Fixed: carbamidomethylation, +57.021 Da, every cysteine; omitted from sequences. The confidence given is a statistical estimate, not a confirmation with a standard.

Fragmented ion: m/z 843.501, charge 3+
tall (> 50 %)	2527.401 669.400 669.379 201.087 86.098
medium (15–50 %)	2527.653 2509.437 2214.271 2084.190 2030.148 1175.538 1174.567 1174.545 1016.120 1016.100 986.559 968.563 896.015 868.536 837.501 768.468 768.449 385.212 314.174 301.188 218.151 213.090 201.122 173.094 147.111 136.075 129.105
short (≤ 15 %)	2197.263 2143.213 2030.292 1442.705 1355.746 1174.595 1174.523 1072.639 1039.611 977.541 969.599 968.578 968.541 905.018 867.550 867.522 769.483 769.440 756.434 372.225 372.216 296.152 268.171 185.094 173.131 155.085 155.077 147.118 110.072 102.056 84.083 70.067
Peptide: EALALGHTPRPVLVGPVTYLLLAK 0.90
Formula: C119H198N30O30 | Bond coverage: 11 of 23 | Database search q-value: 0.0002 | Source protein: 5-methyltetrahydropteroyltriglutamate--homocysteine methyltransferase (metE, A0ABN8VG45) | Taxon: Streptomyces globisporus | Observed mass: 2527.481 Da | Residues whose order the peaks leave open: E1-A2, G6-T8, P9-L13, V14-G15, P16-T18
What each peak is: 70.067 imm(P) | 86.098 imm(L/I) | 102.056 a1 | 110.072 imm(H) | 136.075 imm(Y) | 147.111 y1 | 173.094 a2 | 201.087 b2 | 201.122 y2-NH3 | 218.151 y2 | 314.174 b3 | 385.212 b4 | 669.379 b13-H2O^2+ | 756.434 b15^2+ | 837.501 parent-H2O^3+ | 868.536 y16^2+ | 896.015 b18-H2O^2+ | 905.018 b18^2+ | 977.541 b19-H2O^2+ | 986.559 b19^2+ | 1016.100 y19^2+ | 1072.639 y20^2+ | 1355.746 b13
Another precursor seems to contribute: AEPDFSEKLELDLATVVPSIAGPK (3+), giving 301.188 y3 | 372.225 y4 | 867.522 y9 | 968.578 y10 | 1039.611 y11

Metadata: The sample under study is from Streptomyces globisporus. Mycelium sonicated in ammonium bicarbonate, TCA/acetone precipitation, DTT reduction, iodoacetamide alkylation, trypsin/LysC digestion; microflow C18 LC (90 min gradient) on a TripleTOF 5600, positive ESI, data-dependent acquisition. Conditions of this sample: material: mycelium; setting: rhizosphere isolate of wild medicinal plants; medium: ISP-4 broth; time: 3 days growth; extract: intracellular proteins, tryptic digest. The digest was prepared with trypsin. Spectrometer: TripleTOF 5600.